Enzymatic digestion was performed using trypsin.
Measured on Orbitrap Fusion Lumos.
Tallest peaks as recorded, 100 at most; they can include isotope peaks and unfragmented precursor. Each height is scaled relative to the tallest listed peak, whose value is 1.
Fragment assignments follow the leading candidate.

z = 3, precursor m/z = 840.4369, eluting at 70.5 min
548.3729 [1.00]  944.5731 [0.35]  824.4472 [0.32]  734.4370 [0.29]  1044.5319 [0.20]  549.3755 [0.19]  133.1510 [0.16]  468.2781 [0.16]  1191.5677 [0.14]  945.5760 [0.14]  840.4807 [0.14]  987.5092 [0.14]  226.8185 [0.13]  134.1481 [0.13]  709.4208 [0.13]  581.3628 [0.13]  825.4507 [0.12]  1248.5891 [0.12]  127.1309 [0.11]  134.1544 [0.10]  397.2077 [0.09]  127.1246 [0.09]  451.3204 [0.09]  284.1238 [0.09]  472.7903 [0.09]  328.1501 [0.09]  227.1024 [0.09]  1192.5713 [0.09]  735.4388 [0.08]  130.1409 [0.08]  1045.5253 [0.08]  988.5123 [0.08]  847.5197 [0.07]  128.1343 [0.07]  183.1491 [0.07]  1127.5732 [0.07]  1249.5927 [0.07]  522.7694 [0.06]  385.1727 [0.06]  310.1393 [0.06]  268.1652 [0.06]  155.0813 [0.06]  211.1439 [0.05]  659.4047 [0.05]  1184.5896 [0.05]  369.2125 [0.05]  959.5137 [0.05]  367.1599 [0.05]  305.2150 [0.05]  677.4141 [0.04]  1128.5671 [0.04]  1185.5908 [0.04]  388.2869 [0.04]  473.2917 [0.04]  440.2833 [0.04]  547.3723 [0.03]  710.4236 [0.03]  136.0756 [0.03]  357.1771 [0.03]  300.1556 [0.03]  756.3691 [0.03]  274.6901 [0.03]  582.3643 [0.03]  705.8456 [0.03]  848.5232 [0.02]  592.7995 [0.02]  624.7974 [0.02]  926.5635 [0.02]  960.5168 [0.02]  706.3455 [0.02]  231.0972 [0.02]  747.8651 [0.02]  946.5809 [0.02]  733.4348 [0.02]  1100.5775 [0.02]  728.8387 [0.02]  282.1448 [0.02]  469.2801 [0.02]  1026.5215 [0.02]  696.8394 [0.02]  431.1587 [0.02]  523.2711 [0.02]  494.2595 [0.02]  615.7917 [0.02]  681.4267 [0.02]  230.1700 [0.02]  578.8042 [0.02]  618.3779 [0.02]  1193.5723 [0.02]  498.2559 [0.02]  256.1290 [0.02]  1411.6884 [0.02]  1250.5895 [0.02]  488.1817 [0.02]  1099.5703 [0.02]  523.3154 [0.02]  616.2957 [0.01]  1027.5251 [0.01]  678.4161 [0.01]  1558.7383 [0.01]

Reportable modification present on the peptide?
Affirmative: a TMTpro tag on the N-terminus, oxidation on M7 and a TMTpro tag on K17.

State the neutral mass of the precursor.
Result 2518.289 Da; calc: (m/z − 1.00728) × 3.

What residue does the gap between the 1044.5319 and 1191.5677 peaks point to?
The residue matching the gap of 147.0358 is methionine (M) with oxidation, residue mass 147.0354.

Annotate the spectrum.
m/z 451.3204: y1 +K(tmtpro)
m/z 548.3729: y2 +P
m/z 274.6901: y2++
m/z 677.4141: y3 +E
m/z 734.4370: y4 +G
m/z 847.5197: y5 +L
m/z 944.5731: y6 +P
m/z 472.7903: y6++
m/z 523.3154: y7++ +T
m/z 1026.5215: y16++
m/z 468.2781: b1 +(tmtpro)-Y
m/z 581.3628: b2 +L
m/z 709.4208: b3 +Q
m/z 824.4472: b4 +D
m/z 987.5092: b5 +Y
m/z 1044.5319: b6 +G
m/z 1191.5677: b7 +M(ox)
m/z 1248.5891: b8 +G
m/z 659.4047: y3-H2O
m/z 926.5635: y6-H2O
m/z 1127.5732: b7-CH4SO
m/z 1184.5896: b8-CH4SO
m/z 440.2833: a1
m/z 681.4267: a3
m/z 959.5137: a5
m/z 155.0813: internal-GP
m/z 183.1491: internal-PL-CO
m/z 211.1439: internal-PL
m/z 227.1024: internal-PE
m/z 231.0972: internal-ET
m/z 268.1652: internal-PLG
m/z 282.1448: internal-LGE-H2O
m/z 284.1238: internal-GPE
m/z 300.1556: internal-LGE
m/z 310.1393: internal-PET-H2O
m/z 328.1501: internal-PET
m/z 357.1771: internal-LQD
m/z 369.2125: internal-TPLG
m/z 385.1727: internal-GPET
m/z 397.2077: internal-PLGE
m/z 431.1587: internal-M(ox)GPE
m/z 494.2595: internal-PLGEP
m/z 136.0756: Imm-Y
m/z 305.2150: cleaved tag
m/z 127.1246: reporter
m/z 127.1309: reporter
m/z 128.1343: reporter
m/z 130.1409: reporter
m/z 133.1510: reporter
m/z 134.1481: reporter
m/z 134.1544: reporter
m/z 469.2801: b1 13C
m/z 473.2917: y6++ 13C
m/z 549.3755: y2 13C
m/z 582.3643: b2 13C
m/z 678.4161: y3 13C
m/z 710.4236: b3 13C
m/z 735.4388: y4 13C
m/z 825.4507: b4 13C
m/z 848.5232: y5 13C
m/z 945.5760: y6 13C
m/z 946.5809: y6 13C2
m/z 960.5168: a5 13C
m/z 988.5123: b5 13C
m/z 1128.5671: b7-CH4SO 13C
m/z 1185.5908: b8-CH4SO 13C
m/z 1192.5713: b7 13C
m/z 1193.5723: b7 13C2
m/z 1249.5927: b8 13C
m/z 1250.5895: b8 13C2

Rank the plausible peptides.
(tmtpro)-YLQDYGM(ox)GPETPLGEPK(tmtpro)
Certainty: 0.99
Other contenders: none found

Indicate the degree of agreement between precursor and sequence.
The calculated value is m/z 840.4376, and the resulting error is -0.9 ppm.

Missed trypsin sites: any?
No site was missed.